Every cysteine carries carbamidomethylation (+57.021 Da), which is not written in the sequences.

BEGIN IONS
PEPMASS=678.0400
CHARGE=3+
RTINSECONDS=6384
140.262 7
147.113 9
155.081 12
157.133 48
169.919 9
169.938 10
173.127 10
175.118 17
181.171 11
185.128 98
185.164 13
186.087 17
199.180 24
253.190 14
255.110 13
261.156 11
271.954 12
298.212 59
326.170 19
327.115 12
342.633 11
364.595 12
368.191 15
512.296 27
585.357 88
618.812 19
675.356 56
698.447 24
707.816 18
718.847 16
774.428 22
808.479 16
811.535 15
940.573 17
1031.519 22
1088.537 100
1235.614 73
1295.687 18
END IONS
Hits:
  LALIGQSLFGQEVYSHLR isolated at M+1 | very likely
Calculated monoisotopic mass: 2030.0949 Da; Matched intensity: 54%; Protein match: Mitochondrial 10-formyltetrahydrofolate dehydrogenase (ALDH1L2, Q3SY69); Protein positions: 25-42; Organism: Homo sapiens; Order not shown by the fragments: L1-A2, I4-L8, Q11-E12, S15-L17
Peak identities:
  175.118 y1
  512.296 y4
  675.356 y5
  774.428 y6
  1031.519 y8
  1088.537 y9
  1235.614 y10
  185.128 b2
  298.212 b3
  157.133 a2
  186.087 int. GQ

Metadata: Organism: Homo sapiens. Experimental condition: material: cultured cells; fraction: HILIC fraction 10. The protease used was trypsin. How were the ions fragmented? By HCD.